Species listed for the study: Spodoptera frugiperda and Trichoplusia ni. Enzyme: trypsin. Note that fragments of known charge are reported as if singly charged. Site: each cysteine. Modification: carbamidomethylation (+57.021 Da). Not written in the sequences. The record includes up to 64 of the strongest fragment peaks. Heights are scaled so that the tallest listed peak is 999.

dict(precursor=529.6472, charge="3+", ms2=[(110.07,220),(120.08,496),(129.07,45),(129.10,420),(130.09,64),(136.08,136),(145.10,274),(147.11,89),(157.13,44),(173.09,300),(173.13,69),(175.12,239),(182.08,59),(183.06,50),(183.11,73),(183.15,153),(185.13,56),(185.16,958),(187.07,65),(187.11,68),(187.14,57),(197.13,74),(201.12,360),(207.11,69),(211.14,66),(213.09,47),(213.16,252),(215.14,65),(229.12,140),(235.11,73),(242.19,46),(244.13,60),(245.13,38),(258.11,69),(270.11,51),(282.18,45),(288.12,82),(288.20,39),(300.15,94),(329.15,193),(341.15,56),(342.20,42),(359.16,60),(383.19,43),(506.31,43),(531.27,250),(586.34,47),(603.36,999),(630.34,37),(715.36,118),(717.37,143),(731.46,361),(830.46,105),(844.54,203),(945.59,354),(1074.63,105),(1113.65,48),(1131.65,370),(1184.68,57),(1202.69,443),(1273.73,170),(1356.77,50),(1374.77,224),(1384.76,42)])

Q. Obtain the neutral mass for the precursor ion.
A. 1585.920 Da, found by subtracting 1.00728 from the m/z and multiplying the difference by 3.

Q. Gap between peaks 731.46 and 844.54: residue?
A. The two peaks differ by 113.08; this matches leucine or isoleucine (L/I), residue mass 113.08.

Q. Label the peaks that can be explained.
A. 120.08 = immonium F; 129.07 = int AG; 145.10 = int TA-CO; 157.13 = int LA-CO; 173.09 = int TA; 173.13 = int VT-CO; 175.12 = y_1; 183.11 = int VT-H2O; 185.13 = int LA; 185.16 = a_2; 187.07 = int GE; 187.14 = int TL-CO; 197.13 = int TL-H2O; 201.12 = int VT; 213.16 = b_2; 215.14 = int TL; 242.19 = int LK; 244.13 = int TAA; 245.13 = int PF; 258.11 = int AGE; 270.11 = int GET-H2O; 288.12 = int GET; 359.16 = int AGET; 506.31 = y_4; 586.34 = y_5-NH3; 603.36 = y_5; 731.46 = y_6; 844.54 = y_7; 945.59 = y_8; 1074.63 = y_9; 1113.65 = y_10-H2O; 1131.65 = y_10; 1184.68 = y_11-H2O; 1202.69 = y_11; 1273.73 = y_12; 1356.77 = y_13-H2O; 1374.77 = y_13

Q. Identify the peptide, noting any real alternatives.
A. LVTAAGETLKPFLAR (confidence 99%)

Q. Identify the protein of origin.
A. Proteasome-associated protein ECM29 homolog isoform X1 (LOC118282409, A0A9R0DLS0, Spodoptera frugiperda), residues 1328 to 1342 (not unique: other genes encoding it, 2).